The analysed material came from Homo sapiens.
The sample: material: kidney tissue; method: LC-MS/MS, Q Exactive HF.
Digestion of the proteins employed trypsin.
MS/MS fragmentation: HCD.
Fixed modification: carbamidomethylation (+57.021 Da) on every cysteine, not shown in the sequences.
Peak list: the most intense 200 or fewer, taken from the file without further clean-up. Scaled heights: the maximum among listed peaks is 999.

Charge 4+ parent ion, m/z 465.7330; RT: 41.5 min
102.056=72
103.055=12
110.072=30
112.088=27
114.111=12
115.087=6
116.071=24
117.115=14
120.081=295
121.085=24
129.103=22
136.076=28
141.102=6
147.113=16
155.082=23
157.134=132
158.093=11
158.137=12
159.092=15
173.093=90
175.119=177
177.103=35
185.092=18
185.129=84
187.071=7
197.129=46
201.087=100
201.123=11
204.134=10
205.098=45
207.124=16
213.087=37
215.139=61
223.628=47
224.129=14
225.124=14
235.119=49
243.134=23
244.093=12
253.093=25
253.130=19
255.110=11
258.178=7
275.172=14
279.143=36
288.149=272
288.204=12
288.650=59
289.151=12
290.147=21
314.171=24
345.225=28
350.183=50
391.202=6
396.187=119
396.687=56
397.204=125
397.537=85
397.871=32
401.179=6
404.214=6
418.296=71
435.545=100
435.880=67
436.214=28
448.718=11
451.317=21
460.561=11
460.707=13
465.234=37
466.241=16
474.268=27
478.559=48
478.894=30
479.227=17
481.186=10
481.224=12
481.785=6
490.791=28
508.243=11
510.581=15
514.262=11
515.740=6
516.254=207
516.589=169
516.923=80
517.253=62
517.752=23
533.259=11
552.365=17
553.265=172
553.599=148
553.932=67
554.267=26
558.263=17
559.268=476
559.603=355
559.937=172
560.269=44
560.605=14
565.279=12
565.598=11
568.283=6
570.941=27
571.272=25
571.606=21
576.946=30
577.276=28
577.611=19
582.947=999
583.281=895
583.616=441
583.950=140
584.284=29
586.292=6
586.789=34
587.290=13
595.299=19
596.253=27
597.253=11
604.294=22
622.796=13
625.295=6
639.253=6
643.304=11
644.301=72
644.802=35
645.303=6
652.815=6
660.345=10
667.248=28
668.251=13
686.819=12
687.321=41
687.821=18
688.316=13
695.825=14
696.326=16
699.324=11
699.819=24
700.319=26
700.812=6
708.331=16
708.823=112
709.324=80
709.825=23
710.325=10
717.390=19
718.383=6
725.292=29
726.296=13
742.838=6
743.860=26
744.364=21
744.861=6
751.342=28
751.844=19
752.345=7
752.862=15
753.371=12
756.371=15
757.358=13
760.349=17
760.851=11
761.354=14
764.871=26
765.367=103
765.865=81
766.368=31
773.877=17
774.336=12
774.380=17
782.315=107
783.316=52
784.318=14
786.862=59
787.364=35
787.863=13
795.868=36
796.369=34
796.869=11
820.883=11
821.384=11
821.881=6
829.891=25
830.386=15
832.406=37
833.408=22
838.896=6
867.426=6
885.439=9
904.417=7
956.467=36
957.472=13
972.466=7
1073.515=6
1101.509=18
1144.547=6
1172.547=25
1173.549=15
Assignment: IAELEDRLESEERDR - high, 99%
Elemental formula: C75H126N24O31
Theoretical neutral mass: 1858.9021 Da
Matched intensity: 69%
Source protein: Cingulin-like protein 1 (CGNL1, Q0VF96)
Species: Homo sapiens
Observed mass: 1858.903 Da
Peak labels:
- immonium E, 102.056
- immonium R-NH3, 112.088
- a2, 157.134
- y1-NH3, 158.093
- a2 isotope, 158.137
- internal-AE-CO, 173.093
- y1, 175.119
- b2, 185.129
- internal-AE, 201.087
- internal-EL-CO, 215.139
- y3++, 223.628
- y3++ isotope, 224.129
- internal-EL-H2O, 225.124
- internal-EL, 243.134
- y4-H2O++, 279.143
- y4++, 288.149
- y4++ isotope, 288.650
- y4++ 2nd isotope, 289.151
- y2, 290.147
- b3, 314.171
- y6++, 396.187
- y6++ isotope, 396.687
- y9+++, 397.204
- y9+++ isotope, 397.537
- y9+++ 2nd isotope, 397.871
- internal-EDR, 401.179
- y10+++, 435.545
- y10+++ isotope, 435.880
- y10+++ 2nd isotope, 436.214
- y7++, 460.707
- y11+++, 478.559
- y11+++ isotope, 478.894
- y11+++ 2nd isotope, 479.227
- y8-H2O++, 508.243
- internal-LEDR, 514.262
- y12+++, 516.254
- y12+++ isotope, 516.589
- y12+++ 2nd isotope, 516.923
- y12+++ 3rd isotope, 517.253
- y4-NH3, 558.263
- y13+++, 559.268
- y13+++ isotope, 559.603
- y13+++ 2nd isotope, 559.937
- y13+++ 3rd isotope, 560.269
- y14+++, 582.947
- y14+++ isotope, 583.281
- y14+++ 2nd isotope, 583.616
- y14+++ 3rd isotope, 583.950
- y9-H2O++, 586.292
- y9-NH3++, 586.789
- y9-NH3++ isotope, 587.290
- y9++, 595.299
- y10-NH3++, 644.301
- y10-NH3++ isotope, 644.802
- y10-NH3++ 2nd isotope, 645.303
- y10++, 652.815
- b12-NH3++, 699.324
- y11-H2O++, 708.331
- y11-NH3++, 708.823
- y11-NH3++ isotope, 709.324
- y11-NH3++ 2nd isotope, 709.825
- y11-NH3++ 3rd isotope, 710.325
- y12-H2O++, 764.871
- y12-NH3++, 765.367
- y12-NH3++ isotope, 765.865
- y12-NH3++ 2nd isotope, 766.368
- y12++, 773.877
- y6-NH3, 774.336
- y12++ isotope, 774.380
- y13-NH3++, 829.891
- y13-NH3++ isotope, 830.386
Probably co-isolated: DHIKDEWEGLR, charge 3, m/z 466.57; its peaks: b2 253.093, y2 288.204, y3 345.225, y4 474.268, y5 660.345, y7 904.417